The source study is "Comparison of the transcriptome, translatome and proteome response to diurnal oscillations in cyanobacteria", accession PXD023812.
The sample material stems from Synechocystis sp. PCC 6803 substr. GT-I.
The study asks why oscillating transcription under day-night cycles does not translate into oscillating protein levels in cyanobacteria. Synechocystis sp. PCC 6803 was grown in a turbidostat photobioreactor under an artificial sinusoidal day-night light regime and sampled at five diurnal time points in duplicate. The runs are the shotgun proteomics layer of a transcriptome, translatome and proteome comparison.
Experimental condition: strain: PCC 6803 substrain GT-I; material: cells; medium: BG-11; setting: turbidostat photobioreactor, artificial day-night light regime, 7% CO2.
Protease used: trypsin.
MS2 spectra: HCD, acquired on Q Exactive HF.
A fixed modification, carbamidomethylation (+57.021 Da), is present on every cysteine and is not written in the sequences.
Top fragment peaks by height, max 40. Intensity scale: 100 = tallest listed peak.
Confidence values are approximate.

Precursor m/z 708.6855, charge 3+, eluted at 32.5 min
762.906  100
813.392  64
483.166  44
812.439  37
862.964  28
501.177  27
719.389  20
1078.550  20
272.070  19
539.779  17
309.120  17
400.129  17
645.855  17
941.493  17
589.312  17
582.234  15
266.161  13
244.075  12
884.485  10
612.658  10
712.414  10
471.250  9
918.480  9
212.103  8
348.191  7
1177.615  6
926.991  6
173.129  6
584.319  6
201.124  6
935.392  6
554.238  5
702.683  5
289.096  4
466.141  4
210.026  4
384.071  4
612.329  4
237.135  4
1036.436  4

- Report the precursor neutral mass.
  Take the m/z, subtract 1.00728, multiply what remains by 3, and you get 2123.035 Da.

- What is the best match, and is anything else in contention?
  1) [-17.0265]-QCQTVSFIVHKPNQNQGR (very strong)

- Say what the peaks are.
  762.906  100 y13^2
813.392  64 y7
483.166  44 b4-18
812.439  37 y14^2
862.964  28 y15^2
501.177  27 b4
719.389  20 y12^2
1078.550  20 y9
272.070  19 b2
539.779  17 y9^2
309.120  17 ?
400.129  17 b3
645.855  17 y11^2
941.493  17 y8
589.312  17 y10^2
582.234  15 b5-18
266.161  13 HK internal
244.075  12 a2
884.485  10 ?
612.658  10 ?
712.414  10 ?
471.250  9 y8^2
918.480  9 y16-17^2
212.103  8 PN internal
348.191  7 SFI internal
1177.615  6 y10
926.991  6 y16^2
173.129  6 TV-28 internal
584.319  6 ?
201.124  6 TV internal
935.392  6 ?
554.238  5 ?
702.683  5 p-18^3
289.096  4 CQ internal
466.141  4 ?
210.026  4 ?
384.071  4 ?
612.329  4 ?
237.135  4 VH internal
1036.436  4 ?

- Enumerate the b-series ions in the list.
  b2, b3 and b4.

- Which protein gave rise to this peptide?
  Ribulose bisphosphate carboxylase small subunit (cbbS, P54206), residues 95 to 112.